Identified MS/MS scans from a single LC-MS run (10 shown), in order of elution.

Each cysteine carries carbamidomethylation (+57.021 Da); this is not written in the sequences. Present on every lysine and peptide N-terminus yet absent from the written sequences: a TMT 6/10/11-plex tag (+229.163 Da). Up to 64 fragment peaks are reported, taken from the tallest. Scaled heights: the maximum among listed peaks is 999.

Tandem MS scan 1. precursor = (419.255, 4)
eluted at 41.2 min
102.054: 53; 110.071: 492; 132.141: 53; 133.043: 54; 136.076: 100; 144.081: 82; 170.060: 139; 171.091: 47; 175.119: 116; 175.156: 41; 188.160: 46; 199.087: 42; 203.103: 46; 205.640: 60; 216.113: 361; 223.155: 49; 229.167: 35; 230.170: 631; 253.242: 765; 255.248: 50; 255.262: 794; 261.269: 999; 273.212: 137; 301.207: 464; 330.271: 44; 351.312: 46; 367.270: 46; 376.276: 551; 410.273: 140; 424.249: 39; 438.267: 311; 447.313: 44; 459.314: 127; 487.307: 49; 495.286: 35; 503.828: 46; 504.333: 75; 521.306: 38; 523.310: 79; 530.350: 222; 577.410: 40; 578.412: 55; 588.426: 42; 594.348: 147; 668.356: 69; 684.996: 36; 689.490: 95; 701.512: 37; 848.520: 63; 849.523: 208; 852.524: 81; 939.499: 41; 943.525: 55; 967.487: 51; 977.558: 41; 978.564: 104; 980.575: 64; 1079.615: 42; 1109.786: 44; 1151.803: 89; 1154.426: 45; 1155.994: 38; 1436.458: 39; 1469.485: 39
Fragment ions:
ion	m/z
imm(E)	102.054
imm(H)	110.071
imm(C(cam))	133.043
tag ion	230.170
a_1	273.212
b_1	301.207
y_2++	367.270
y_1	376.276
a_2	410.273
b_2	438.267
y_4++	503.828
b_3-H2O	521.306
b_4	668.356
Call: AHTECIKK
Match probability: 0.99
Calculated mass: 1672.9903 Da
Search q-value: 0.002
Taxon: Mytilus galloprovincialis

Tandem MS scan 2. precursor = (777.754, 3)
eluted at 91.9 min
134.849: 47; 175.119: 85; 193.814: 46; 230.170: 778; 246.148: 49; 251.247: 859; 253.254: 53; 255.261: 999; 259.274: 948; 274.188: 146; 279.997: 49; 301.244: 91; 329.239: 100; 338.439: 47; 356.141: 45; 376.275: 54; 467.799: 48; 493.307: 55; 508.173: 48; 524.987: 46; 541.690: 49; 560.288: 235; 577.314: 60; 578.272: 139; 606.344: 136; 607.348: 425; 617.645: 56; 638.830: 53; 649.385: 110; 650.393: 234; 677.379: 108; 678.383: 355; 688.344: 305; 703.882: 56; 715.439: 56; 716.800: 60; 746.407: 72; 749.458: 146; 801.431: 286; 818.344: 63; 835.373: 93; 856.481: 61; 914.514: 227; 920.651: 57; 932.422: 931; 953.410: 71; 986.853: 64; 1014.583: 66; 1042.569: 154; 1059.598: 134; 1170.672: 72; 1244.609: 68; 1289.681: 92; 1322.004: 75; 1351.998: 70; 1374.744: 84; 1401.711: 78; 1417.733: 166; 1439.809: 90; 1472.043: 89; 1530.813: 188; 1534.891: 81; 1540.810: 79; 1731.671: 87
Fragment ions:
ion	m/z
y_1	175.119
tag ion	230.170
b_3	560.288
y_5	578.272
b_4	688.344
b_5	801.431
y_7-NH3	818.344
y_7	835.373
b_6	914.514
y_8	932.422
a_7	1014.583
b_7	1042.569
y_9	1289.681
y_10	1417.733
y_11	1530.813
Call: TNDQLLQKPQESQMGR
Match probability: 0.99
Calculated mass: 2330.2418 Da
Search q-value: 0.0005

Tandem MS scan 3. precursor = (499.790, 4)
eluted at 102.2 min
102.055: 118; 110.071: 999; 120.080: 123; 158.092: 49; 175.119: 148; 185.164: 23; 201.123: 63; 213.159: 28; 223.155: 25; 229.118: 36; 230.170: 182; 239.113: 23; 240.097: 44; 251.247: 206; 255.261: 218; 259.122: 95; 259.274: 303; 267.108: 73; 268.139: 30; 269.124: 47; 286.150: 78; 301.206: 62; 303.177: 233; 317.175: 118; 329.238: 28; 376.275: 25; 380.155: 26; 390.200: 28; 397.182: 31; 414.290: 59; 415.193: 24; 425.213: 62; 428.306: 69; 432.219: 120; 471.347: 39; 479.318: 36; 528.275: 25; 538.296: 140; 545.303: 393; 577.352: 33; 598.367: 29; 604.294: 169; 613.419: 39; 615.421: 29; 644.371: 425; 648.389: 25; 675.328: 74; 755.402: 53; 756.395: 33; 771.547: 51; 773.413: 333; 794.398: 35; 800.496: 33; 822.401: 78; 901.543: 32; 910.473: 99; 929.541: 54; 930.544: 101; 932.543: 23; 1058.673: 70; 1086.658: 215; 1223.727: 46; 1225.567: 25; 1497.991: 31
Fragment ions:
ion	m/z
imm(E)	102.055
imm(H)	110.071
y_1-NH3	158.092
y_1	175.119
internal VL-CO	185.164
internal EV-CO	201.123
internal VL	213.159
internal EV	229.118
tag ion	230.170
internal EH-CO	239.113
internal EH	267.108
y_2-NH3	286.150
b_1	301.206
y_2	303.177
b_2	414.290
y_3-NH3	415.193
y_3	432.219
internal LK	471.347
b_4++	479.318
y_4-NH3	528.275
y_4	545.303
y_9-H2O++	604.294
y_5	644.371
y_6-H2O	755.402
b_3	771.547
y_6	773.413
y_7	910.473
b_6	1223.727
Call: ALKWEHEVLEQR
Match probability: 0.99
Calculated mass: 1995.1307 Da
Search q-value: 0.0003

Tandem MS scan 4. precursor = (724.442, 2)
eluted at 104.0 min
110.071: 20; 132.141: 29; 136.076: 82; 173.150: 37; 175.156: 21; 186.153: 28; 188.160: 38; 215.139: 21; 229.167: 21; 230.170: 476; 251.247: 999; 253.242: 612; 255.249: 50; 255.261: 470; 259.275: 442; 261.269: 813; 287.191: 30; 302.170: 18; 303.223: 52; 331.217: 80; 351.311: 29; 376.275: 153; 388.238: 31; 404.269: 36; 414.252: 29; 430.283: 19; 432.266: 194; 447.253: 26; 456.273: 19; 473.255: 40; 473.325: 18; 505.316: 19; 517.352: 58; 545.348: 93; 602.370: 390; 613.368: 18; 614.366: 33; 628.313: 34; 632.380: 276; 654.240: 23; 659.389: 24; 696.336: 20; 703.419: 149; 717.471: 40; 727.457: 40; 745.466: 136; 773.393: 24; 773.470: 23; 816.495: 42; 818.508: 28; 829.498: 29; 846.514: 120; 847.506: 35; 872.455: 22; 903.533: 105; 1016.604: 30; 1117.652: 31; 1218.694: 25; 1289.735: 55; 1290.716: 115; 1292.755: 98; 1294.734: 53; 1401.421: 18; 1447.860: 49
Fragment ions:
ion	m/z
tag ion	230.170
internal TIS	302.170
a_1	303.223
b_1	331.217
y_1	376.275
a_2	404.269
b_2-H2O	414.252
b_2	432.266
y_2	505.316
a_3	517.352
b_3	545.348
y_3	602.370
b_4-H2O	614.366
b_4	632.380
y_4	703.419
a_5	717.471
b_5-H2O	727.457
b_5	745.466
y_5	816.495
b_6	846.514
y_6	903.533
y_7	1016.604
y_8	1117.652
Call: TTISITPEK
Match probability: 0.99
Calculated mass: 1446.8699 Da
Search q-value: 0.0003
Taxon: Mytilus galloprovincialis

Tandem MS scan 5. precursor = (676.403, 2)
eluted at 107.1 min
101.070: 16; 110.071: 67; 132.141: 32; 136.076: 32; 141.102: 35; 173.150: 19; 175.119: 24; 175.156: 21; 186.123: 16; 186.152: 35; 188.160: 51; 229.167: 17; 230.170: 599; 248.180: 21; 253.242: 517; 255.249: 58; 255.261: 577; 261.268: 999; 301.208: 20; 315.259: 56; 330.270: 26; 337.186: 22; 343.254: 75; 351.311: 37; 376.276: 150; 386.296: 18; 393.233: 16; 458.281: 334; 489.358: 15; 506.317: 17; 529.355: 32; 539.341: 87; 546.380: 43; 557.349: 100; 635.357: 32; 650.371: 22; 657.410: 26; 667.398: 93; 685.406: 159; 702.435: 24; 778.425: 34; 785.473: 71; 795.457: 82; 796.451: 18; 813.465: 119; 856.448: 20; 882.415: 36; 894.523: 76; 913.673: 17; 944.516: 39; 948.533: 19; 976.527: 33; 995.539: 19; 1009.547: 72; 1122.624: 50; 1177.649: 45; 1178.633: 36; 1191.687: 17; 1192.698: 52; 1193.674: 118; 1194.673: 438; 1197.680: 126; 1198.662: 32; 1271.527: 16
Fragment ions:
ion	m/z
imm(Q)	101.070
imm(Y)	136.076
tag ion	230.170
a_1	315.259
b_1	343.254
y_1	376.276
b_2	458.281
a_3	529.355
y_2	539.341
b_3	557.349
y_3-NH3	650.371
a_4	657.410
y_3	667.398
b_4	685.406
y_4-NH3	778.425
a_5	785.473
y_4	795.457
b_5	813.465
y_5	894.523
a_6	948.533
b_6	976.527
y_6	1009.547
Call: LDVQQYK
Match probability: 0.99
Calculated mass: 1350.7913 Da
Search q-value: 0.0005
Taxon: Mytilus galloprovincialis

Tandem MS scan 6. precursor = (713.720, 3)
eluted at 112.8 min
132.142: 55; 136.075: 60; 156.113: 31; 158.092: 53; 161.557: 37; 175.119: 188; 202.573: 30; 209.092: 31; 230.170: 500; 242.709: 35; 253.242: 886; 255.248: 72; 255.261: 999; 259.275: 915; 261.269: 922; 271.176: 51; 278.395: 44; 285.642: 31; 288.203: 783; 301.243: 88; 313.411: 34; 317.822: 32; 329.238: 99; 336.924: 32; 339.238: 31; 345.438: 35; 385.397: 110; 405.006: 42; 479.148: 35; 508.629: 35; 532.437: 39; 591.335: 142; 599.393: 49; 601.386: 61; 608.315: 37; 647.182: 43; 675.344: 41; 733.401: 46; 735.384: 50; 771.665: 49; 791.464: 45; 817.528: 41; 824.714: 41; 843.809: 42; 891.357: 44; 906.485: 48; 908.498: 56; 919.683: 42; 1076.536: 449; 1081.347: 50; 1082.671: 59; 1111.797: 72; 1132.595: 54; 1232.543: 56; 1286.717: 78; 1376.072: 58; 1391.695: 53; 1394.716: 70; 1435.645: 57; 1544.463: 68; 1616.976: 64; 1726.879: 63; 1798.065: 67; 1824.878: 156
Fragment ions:
ion	m/z
y_1-NH3	158.092
y_1	175.119
tag ion	230.170
y_2-NH3	271.176
y_2	288.203
a_1	301.243
b_1	329.238
b_3	591.335
y_6	675.344
internal FDKD	735.384
y_11	1076.536
Call: VFDKDGSGSISANDLR
Match probability: 0.90
Calculated mass: 2138.1373 Da
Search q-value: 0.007
Taxon: Mytilus galloprovincialis

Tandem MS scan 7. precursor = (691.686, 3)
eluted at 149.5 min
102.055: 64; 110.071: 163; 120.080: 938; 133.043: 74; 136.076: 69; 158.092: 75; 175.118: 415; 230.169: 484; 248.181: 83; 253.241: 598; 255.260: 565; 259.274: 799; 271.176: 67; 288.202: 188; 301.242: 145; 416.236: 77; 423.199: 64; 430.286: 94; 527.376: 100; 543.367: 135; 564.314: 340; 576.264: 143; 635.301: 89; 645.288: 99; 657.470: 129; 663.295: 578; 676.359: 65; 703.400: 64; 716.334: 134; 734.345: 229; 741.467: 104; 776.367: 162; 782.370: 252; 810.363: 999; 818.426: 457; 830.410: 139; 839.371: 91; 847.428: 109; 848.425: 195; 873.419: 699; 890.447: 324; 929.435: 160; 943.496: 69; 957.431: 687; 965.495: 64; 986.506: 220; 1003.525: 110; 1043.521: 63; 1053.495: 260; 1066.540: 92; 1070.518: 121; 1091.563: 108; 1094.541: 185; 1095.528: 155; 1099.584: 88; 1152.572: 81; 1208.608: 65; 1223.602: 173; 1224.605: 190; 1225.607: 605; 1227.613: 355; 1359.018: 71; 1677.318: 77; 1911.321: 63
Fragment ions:
ion	m/z
imm(E)	102.055
imm(F)	120.080
imm(C(cam))	133.043
y_1-NH3	158.092
y_1	175.118
tag ion	230.169
b_2	416.236
b_3	576.264
a_4	635.301
b_4-H2O	645.288
b_4	663.295
internal PGERFE	716.334
y_6-NH3	776.367
a_5	782.370
b_5	810.363
y_7-NH3	873.419
y_7	890.447
a_6	929.435
b_6	957.431
y_8-NH3	986.506
y_8	1003.525
b_7	1070.518
y_9-NH3	1099.584
Call: GECSFFLLPGERFER
Match probability: 0.99
Calculated mass: 2072.0352 Da
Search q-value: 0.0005

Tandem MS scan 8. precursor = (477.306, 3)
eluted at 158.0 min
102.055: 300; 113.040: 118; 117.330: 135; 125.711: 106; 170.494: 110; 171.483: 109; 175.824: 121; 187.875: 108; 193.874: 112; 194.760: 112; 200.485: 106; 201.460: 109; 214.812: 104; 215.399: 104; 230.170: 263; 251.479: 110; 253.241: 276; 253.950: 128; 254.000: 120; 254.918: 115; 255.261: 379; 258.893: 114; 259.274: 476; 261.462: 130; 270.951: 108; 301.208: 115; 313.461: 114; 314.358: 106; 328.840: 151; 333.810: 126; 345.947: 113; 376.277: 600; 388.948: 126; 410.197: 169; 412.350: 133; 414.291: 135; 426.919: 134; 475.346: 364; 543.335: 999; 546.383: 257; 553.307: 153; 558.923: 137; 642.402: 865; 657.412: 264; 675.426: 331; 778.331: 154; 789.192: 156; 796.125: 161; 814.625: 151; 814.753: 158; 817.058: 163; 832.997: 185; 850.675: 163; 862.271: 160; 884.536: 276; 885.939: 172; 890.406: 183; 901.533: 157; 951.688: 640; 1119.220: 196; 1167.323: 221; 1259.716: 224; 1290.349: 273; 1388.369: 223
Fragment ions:
ion	m/z
imm(E)	102.055
tag ion	230.170
b_1	301.208
y_1	376.277
b_2	414.291
y_2	475.346
b_3	543.335
y_3	546.383
b_4	642.402
y_4-H2O	657.412
y_4	675.426
b_6	884.536
Call: ALEVLEAVK
Match probability: 0.99
Calculated mass: 1428.8958 Da
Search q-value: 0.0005
Taxon: Mytilus galloprovincialis

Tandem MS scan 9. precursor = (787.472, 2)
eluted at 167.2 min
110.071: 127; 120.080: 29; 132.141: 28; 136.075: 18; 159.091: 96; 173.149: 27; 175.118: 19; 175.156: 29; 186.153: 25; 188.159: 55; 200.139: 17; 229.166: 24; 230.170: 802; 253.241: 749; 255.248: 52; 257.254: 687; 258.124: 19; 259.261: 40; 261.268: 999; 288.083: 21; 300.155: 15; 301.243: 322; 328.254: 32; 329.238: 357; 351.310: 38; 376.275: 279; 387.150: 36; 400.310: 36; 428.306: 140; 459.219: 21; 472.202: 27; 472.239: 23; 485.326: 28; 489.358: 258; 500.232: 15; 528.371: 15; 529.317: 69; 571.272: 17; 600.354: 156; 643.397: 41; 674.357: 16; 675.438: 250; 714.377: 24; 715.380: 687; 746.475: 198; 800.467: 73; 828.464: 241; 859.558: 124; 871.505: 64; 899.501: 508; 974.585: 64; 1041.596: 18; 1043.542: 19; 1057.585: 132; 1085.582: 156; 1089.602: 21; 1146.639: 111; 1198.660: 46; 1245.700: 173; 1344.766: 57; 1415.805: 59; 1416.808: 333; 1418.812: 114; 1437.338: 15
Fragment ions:
ion	m/z
imm(W)	159.091
tag ion	230.170
internal AW	258.124
internal GDD	288.083
internal DIA	300.155
a_1	301.243
b_1	329.238
y_1	376.275
internal VGDD	387.150
a_2	400.310
b_2	428.306
b_3	485.326
y_2	489.358
b_4	600.354
y_3	675.438
b_5	715.380
y_4	746.475
a_6	800.467
b_6	828.464
y_5	859.558
a_7	871.505
b_7	899.501
y_6	974.585
a_8	1057.585
b_8	1085.582
y_7	1089.602
y_8	1146.639
b_9	1198.660
y_9	1245.700
Call: VVGDDIAWLK
Match probability: 0.99
Calculated mass: 1572.9281 Da
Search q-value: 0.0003
Taxon: Mytilus galloprovincialis

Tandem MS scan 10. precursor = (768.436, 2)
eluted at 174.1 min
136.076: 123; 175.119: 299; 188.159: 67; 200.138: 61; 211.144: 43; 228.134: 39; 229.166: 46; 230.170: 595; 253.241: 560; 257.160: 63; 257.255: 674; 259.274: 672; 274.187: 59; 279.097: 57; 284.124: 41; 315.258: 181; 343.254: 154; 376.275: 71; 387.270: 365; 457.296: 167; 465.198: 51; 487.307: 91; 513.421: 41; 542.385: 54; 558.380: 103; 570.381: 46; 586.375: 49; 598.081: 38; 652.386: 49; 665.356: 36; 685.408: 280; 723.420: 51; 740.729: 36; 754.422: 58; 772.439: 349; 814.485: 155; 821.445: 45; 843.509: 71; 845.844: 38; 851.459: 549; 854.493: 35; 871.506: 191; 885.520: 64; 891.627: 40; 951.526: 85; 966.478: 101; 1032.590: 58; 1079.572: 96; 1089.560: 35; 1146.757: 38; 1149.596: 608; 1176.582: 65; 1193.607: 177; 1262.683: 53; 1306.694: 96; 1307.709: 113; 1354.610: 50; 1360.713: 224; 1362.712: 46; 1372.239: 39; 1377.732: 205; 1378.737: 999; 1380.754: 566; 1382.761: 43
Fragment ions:
ion	m/z
imm(Y)	136.076
y_1	175.119
tag ion	230.170
y_2-NH3	257.160
y_2	274.187
a_1	315.258
b_1	343.254
y_3	387.270
b_2	457.296
internal DSVY	465.198
a_3	542.385
b_3	570.381
y_5	665.356
b_4	685.408
b_5-H2O	754.422
b_5	772.439
a_6	843.509
y_7	851.459
b_6	871.506
y_8	966.478
y_9	1079.572
b_8	1149.596
y_10-NH3	1176.582
y_10	1193.607
b_9	1262.683
Call: LNIDSVYDIVR
Match probability: 0.99
Calculated mass: 1534.8558 Da
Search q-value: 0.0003
Taxon: Mytilus galloprovincialis
Another precursor seems to contribute: LSGVLDAFEK (2+, m/z 768.96): y_1 376.275, b_3 487.307, b_4 586.375, y_3 652.386, y_4 723.420, b_6 814.485, b_7 885.520, y_6 951.526, b_8 1032.590

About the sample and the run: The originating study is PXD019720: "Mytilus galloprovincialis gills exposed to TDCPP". Material from Mytilus galloprovincialis was analysed. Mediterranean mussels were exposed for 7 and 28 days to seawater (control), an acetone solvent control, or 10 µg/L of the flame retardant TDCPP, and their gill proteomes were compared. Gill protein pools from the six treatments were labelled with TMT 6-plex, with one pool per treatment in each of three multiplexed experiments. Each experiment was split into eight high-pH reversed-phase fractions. The sample: run type: fraction series; material: gills; mixed conditions: control, solvent control (acetone) and TDCPP 10 µg/L at 7 and 28 days; extract: high pH reversed-phase peptide fraction; fraction: fraction 5. Cleaved with trypsin. Data were collected on LTQ Orbitrap Elite.